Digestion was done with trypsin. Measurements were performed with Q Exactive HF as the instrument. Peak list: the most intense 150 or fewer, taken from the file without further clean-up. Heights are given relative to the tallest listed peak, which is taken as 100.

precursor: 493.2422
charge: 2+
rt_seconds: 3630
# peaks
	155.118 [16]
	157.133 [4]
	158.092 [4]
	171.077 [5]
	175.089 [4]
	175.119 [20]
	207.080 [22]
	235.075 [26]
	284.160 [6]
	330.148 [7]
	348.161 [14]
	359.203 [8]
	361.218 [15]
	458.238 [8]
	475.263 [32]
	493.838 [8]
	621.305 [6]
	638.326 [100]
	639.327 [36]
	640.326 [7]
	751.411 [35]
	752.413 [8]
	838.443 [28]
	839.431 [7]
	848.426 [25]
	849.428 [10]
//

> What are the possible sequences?
1. M(ox)SIYNSVR (prob. 0.99)

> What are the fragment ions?
175.12 y1
361.22 y3
475.26 y4
638.33 y5
751.41 y6
838.44 y7
235.08 b2
348.16 b3
158.09 y1-NH3
458.24 y4-NH3
621.31 y5-NH3
171.08 b2-CH4SO
284.16 b3-CH4SO
330.15 b3-H2O
207.08 a2
639.33 y5 isotope
640.33 y5 2nd isotope
752.41 y6 isotope

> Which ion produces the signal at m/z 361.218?
The annotation at m/z 361.218 is y3, which stands for the last 3 residues (SVR), charge 1+.

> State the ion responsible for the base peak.
The annotation at m/z 638.326 is y5, which stands for the last 5 residues (YNSVR), charge 1+.

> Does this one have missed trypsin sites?
No site was missed.

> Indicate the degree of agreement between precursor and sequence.
Computed m/z 493.2422, giving 0.0 ppm error.